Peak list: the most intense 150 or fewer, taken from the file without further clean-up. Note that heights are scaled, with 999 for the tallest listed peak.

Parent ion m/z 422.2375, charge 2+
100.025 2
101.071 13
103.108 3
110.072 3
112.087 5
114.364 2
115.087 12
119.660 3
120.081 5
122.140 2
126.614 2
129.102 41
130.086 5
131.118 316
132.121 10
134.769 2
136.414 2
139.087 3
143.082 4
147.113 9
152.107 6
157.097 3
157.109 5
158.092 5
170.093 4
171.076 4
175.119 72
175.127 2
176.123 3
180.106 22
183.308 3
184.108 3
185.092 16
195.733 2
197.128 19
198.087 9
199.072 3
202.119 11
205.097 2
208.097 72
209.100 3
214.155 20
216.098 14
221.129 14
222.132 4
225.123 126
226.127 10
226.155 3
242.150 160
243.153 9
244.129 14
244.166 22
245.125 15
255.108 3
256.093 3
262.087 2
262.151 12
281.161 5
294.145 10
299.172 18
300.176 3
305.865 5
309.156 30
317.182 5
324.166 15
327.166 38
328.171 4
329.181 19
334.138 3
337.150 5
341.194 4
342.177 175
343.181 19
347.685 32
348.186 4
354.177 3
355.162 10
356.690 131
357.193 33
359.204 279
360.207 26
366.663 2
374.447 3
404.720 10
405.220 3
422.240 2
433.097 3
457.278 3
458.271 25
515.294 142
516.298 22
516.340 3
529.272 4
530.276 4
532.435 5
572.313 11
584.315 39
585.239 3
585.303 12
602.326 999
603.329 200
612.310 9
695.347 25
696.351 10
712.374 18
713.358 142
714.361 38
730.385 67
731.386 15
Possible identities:
#1 IQGLEQR 60%
Measured neutral mass: 842.460 Da
Ions assigned:
mz,ion
101.071,Imm-Q
112.087,Imm-R-NH3
157.109,y1-H2O
158.092,y1-NH3
175.119,y1
176.123,y1 M+1
214.155,a2
225.123,b2-NH3
226.127,b2-NH3 M+1
242.150,b2
243.153,b2 M+1
281.161,b3-H2O
299.172,b3
300.176,b3 M+1
356.690,y6-H2O++
357.193,y6-H2O++ M+1
422.240,p++
584.315,y5-H2O
585.303,y5-NH3
602.326,y5
603.329,y5 M+1
712.374,y6-H2O
713.358,y6-NH3
714.361,y6-NH3 M+1
730.385,y6
731.386,y6 M+1

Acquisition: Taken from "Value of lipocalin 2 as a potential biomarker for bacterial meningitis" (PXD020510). Taxonomy: Homo sapiens. Recorded for this sample: material: cerebrospinal fluid. Digestion: trypsin. The instrument in this experiment was Q Exactive HF.